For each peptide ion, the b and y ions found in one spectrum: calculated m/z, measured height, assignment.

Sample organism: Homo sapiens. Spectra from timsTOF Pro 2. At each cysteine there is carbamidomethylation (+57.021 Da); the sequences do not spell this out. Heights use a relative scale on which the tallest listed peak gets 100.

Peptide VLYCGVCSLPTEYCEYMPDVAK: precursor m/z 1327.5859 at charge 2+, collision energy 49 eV
1602.682 ... 20 <y13>
1379.633 ... 33 <b12>
1275.538 ... 21 <y10>
1052.490 ... 41 <b9>
952.444 ... 40 <y8>
852.374 ... 26 <b7>
823.402 ... 8 <y7>
692.344 ... 31 <b6>
660.339 ... 18 <y6>
593.275 ... 8 <b5>
536.254 ... 38 <b4>
529.298 ... 100 <y5>
317.218 ... 24 <y3>

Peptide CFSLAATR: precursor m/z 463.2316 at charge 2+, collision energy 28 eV
765.425 ... 13 <y7>
618.357 ... 100 <y6>
531.325 ... 65 <y5>
418.241 ... 90 <y4>
395.138 ... 13 <b3>
347.204 ... 21 <y3>
308.106 ... 16 <b2>
175.119 ... 21 <y1>

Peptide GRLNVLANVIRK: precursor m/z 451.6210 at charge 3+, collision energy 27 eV
813.531 ... 36 <y7>
724.446 ... 21 <b7>
700.446 ... 62 <y6>
653.409 ... 23 <b6>
629.409 ... 100 <y5>
570.367 ... 10 <y10^2+>
540.325 ... 50 <b5>
515.366 ... 38 <y4>
441.257 ... 77 <b4>
416.298 ... 23 <y3>
350.727 ... 64 <y6^2+>
315.208 ... 65 <y5^2+>
303.214 ... 10 <y2>
214.130 ... 54 <b2>

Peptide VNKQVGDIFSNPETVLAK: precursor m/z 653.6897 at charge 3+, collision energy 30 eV
1105.589 ... 100 <y10>
958.520 ... 38 <y9>
854.473 ... 68 <b8>
757.445 ... 21 <y7>
741.389 ... 33 <b7>
626.362 ... 89 <b6>
531.350 ... 40 <y5>

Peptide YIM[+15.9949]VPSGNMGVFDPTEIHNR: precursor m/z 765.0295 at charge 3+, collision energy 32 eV
1128.543 ... 40 <y9>
1066.470 ... 82 <b10>
1008.967 ... 25 <y18^2+>
981.475 ... 44 <y8>
885.915 ... 47 <y16^2+>
866.448 ... 12 <y7>
769.395 ... 78 <y6>
765.362 ... 12 <y13^2+>
539.305 ... 69 <y4>
523.258 ... 100 <b4>
491.241 ... 61 <y8^2+>
433.728 ... 36 <y7^2+>
424.190 ... 56 <b3>
289.162 ... 22 <y2>
277.155 ... 35 <b2>

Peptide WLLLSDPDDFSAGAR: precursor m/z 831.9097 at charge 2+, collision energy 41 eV
1476.733 ... 28 <y14>
1363.649 ... 8 <y13>
1250.565 ... 22 <y12>
1137.481 ... 35 <y11>
1050.449 ... 40 <y10>
935.422 ... 100 <y9>
838.369 ... 11 <y8>
728.398 ... 33 <b6>
723.342 ... 18 <y7>
608.315 ... 75 <y6>
526.339 ... 30 <b4>
461.247 ... 16 <y5>
413.255 ... 57 <b3>
374.215 ... 45 <y4>
303.178 ... 53 <y3>
300.171 ... 54 <b2>

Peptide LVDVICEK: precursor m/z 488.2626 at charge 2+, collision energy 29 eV
862.434 ... 15 <y7>
763.365 ... 100 <y6>
648.339 ... 41 <y5>
549.270 ... 48 <y4>
436.186 ... 69 <y3>
328.187 ... 35 <b3>
276.155 ... 61 <y2>

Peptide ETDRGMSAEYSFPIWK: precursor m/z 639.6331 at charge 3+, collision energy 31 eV
1374.563 ... 75 <b12>
1069.535 ... 23 <y8>
977.399 ... 100 <b9>
940.493 ... 56 <y7>
848.357 ... 30 <b8>
777.429 ... 34 <y6>
777.320 ... 45 <b7>
690.397 ... 75 <y5>
690.288 ... 99 <b6>
543.329 ... 56 <y4>
333.192 ... 68 <y2>

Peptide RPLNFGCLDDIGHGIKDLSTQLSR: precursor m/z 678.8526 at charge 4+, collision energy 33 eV
1301.631 ... 14 <b11>
1217.685 ... 17 <y11>
1188.547 ... 16 <b10>
1073.520 ... 7 <b9>
1047.579 ... 6 <y9>
1043.023 ... 48 <y19^2+>
1014.513 ... 53 <y18^2+>
958.493 ... 27 <b8>
934.497 ... 38 <y17^2+>
919.484 ... 6 <y8>
877.955 ... 68 <y16^2+>
845.409 ... 35 <b7>
833.412 ... 17 <b15^2+>
820.442 ... 15 <y15^2+>
804.457 ... 29 <y7>
762.928 ... 31 <y14^2+>
706.386 ... 60 <y13^2+>
691.373 ... 37 <y6>
685.378 ... 28 <b6>
677.875 ... 56 <y12^2+>
628.357 ... 28 <b5>
604.341 ... 31 <y5>
537.263 ... 16 <b9^2+>
524.293 ... 31 <y9^2+>
503.294 ... 27 <y4>
481.288 ... 100 <b4>
479.750 ... 32 <b8^2+>
423.208 ... 6 <b7^2+>
375.235 ... 34 <y3>
367.245 ... 23 <b3>
343.193 ... 31 <b6^2+>
314.682 ... 40 <b5^2+>

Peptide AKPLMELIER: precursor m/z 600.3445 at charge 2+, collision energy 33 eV
1000.550 ... 72 <y8>
903.497 ... 7 <y7>
790.413 ... 100 <y6>
659.372 ... 38 <y5>
530.330 ... 30 <y4>
417.246 ... 24 <y3>
304.162 ... 13 <y2>

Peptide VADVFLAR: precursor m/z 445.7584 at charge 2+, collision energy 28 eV
791.441 ... 49 <y7>
720.404 ... 100 <y6>
605.377 ... 61 <y5>
506.309 ... 68 <y4>
286.140 ... 45 <b3>
246.156 ... 20 <y2>
175.119 ... 24 <y1>

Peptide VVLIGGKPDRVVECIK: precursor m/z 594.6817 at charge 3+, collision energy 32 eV
1357.726 ... 5 <y12>
1115.588 ... 11 <y9>
841.985 ... 21 <y15^2+>
792.451 ... 14 <y14^2+>
735.909 ... 37 <y13^2+>
679.366 ... 100 <y12^2+>
650.856 ... 30 <y11^2+>
648.339 ... 10 <y5>
622.345 ... 12 <y10^2+>
558.298 ... 11 <y9^2+>
549.270 ... 5 <y4>
518.319 ... 22 <b10^2+>
452.258 ... 23 <y7^2+>
425.312 ... 18 <b4>
420.228 ... 29 <y3>
312.228 ... 13 <b3>
260.197 ... 5 <y2>

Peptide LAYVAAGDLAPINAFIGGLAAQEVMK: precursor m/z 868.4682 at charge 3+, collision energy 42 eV
1658.893 ... 26 <y16>
1448.757 ... 14 <y14>
1340.721 ... 9 <b14>
1334.714 ... 32 <y13>
1263.677 ... 9 <y12>
1155.641 ... 25 <b12>
1116.608 ... 69 <y11>
1042.557 ... 9 <b11>
1003.524 ... 56 <y10>
946.503 ... 25 <y9>
945.504 ... 46 <b10>
889.481 ... 43 <y8>
874.467 ... 42 <b9>
865.469 ... 10 <y17^2+>
781.424 ... 39 <y15^2+>
776.397 ... 52 <y7>
761.383 ... 21 <b8>
705.360 ... 57 <y6>
646.356 ... 24 <b7>
634.323 ... 31 <y5>
589.334 ... 84 <b6>
518.297 ... 53 <b5>
506.264 ... 10 <y4>
473.755 ... 56 <y9^2+>
447.260 ... 38 <b4>
445.244 ... 21 <y8^2+>
377.222 ... 19 <y3>
348.192 ... 100 <b3>
278.153 ... 21 <y2>

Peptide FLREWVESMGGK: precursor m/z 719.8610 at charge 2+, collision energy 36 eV
1292.609 ... 34 <b11>
1235.588 ... 100 <b10>
1178.566 ... 53 <b9>
1178.562 ... 27 <y10>
1047.526 ... 25 <b8>
1022.461 ... 59 <y9>
960.494 ... 53 <b7>
831.451 ... 30 <b6>
732.383 ... 61 <b5>
707.339 ... 13 <y7>
608.271 ... 35 <y6>
546.303 ... 27 <b4>
479.228 ... 70 <y5>
417.261 ... 12 <b3>
392.196 ... 88 <y4>
261.160 ... 83 <b2>
261.156 ... 45 <y3>
204.134 ... 59 <y2>